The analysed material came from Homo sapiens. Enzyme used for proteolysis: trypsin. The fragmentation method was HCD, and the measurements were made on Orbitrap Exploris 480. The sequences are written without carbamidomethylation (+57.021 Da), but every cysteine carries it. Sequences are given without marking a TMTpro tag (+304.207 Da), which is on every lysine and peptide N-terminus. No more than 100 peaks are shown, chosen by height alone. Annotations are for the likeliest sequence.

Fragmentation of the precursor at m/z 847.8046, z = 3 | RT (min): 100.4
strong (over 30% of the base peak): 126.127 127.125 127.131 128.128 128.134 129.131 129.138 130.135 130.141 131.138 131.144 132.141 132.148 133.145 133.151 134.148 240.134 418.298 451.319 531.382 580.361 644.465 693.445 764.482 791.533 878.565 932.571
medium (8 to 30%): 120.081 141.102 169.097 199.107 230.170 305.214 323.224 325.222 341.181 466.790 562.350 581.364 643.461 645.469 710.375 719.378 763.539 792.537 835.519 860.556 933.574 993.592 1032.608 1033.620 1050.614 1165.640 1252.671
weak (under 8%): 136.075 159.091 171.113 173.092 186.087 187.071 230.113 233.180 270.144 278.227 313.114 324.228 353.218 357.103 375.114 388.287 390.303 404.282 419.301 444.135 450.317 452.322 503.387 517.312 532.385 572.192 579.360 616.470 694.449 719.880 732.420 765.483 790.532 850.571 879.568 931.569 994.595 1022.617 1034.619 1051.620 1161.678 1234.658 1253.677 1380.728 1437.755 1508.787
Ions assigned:
451.32 y(1) +K
580.36 y(2) +E
693.45 y(3) +I
764.48 y(4) +A
835.52 y(5) +A
932.57 y(6) +P
466.79 y(6)²⁺
1033.62 y(7) +T
517.31 y(7)²⁺
1161.68 y(9) +GA
418.30 b(1) +L
531.38 b(2) +L
644.47 b(3) +L
791.53 b(4) +F
878.57 b(5) +S
993.59 b(6) +D
1050.61 b(7) +G
1165.64 b(8) +N[+0.9840]
1252.67 b(9) +S
1380.73 b(10) +Q
1437.76 b(11) +G
1508.79 b(12) +A
562.35 y(2)-H2O
860.56 b(5)-H2O
1032.61 b(7)-H2O
1234.66 b(9)-H2O
390.30 a(1)
503.39 a(2)
616.47 a(3)
763.54 a(4)
850.57 a(5)
1022.62 a(7)
141.10 int. PA-CO
169.10 int. PA
171.11 int. TP-CO
173.09 int. AT
186.09 int. QG
199.11 int. TP
230.11 int. GAT
240.13 int. PAA
270.14 int. ATP
341.18 int. ATPA
353.22 int. PAAI
375.11 int. SDGN[+0.9840]
120.08 imm(F)
305.21 cleaved tag
126.13 reporter ion
127.13 reporter ion
127.13 reporter ion
128.13 reporter ion
128.13 reporter ion
129.13 reporter ion
129.14 reporter ion
130.14 reporter ion
130.14 reporter ion
131.14 reporter ion
131.14 reporter ion
132.14 reporter ion
132.15 reporter ion
133.15 reporter ion
133.15 reporter ion
134.15 reporter ion
419.30 b(1) M+1
452.32 y(1) M+1
532.39 b(2) M+1
581.36 y(2) M+1
645.47 b(3) M+1
694.45 y(3) M+1
765.48 y(4) M+1
792.54 b(4) M+1
879.57 b(5) M+1
933.57 y(6) M+1
994.60 b(6) M+1
1034.62 y(7) M+1
1051.62 b(7) M+1
1253.68 b(9) M+1
Possible sequences: {"LLLFSDGN[+0.9840]SQGATPAAIEK": "99%"}
Formula: C101[13C]14H187N23[15N]4O36
Monoisotopic mass: 2540.3983 Da
Bonds covered: 18 of 18
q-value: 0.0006
Protein: Collagen alpha-1(VI) chain (COL6A1, P12109)
Taxon: Homo sapiens
Residues whose order the peaks leave open: none